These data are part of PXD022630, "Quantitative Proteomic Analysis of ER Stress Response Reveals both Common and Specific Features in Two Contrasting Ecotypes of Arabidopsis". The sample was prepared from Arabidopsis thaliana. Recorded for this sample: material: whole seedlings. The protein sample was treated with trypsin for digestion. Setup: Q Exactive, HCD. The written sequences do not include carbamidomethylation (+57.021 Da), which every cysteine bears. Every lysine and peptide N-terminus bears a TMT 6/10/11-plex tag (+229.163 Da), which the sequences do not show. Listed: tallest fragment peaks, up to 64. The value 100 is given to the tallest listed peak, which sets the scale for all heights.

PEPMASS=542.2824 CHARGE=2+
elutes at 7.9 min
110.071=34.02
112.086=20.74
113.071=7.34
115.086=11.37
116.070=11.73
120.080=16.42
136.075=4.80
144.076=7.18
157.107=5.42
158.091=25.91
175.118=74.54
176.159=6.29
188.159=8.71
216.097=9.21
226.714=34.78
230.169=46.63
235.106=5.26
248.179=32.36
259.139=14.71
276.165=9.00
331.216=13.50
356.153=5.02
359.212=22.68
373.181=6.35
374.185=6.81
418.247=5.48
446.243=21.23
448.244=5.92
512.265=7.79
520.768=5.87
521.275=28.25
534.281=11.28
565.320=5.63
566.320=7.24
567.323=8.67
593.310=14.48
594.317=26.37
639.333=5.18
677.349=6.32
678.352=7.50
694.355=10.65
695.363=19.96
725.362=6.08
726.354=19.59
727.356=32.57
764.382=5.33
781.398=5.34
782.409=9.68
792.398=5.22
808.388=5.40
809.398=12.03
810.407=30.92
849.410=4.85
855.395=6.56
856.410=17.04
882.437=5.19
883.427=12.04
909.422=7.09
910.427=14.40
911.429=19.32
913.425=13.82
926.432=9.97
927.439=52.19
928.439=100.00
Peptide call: ESFTNTR (secure)
Modifications: only the fixed ones | Chemical formula: C43[13C]4H75N12[15N]O16 | Bond coverage: 6 of 6 | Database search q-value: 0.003 | Precursor neutral mass: 1082.550 Da
Peaks accounted for:
112.086 imm. R-NH3
120.080 imm. F
157.107 y1-H2O
158.091 y1-NH3
175.118 y1
230.169 intact tag
259.139 y2-NH3
276.165 y2
331.216 a1
359.212 b1
373.181 y3-NH3
418.247 a2
446.243 b2
565.320 a3
593.310 b3
694.355 b4
725.362 y6
808.388 b5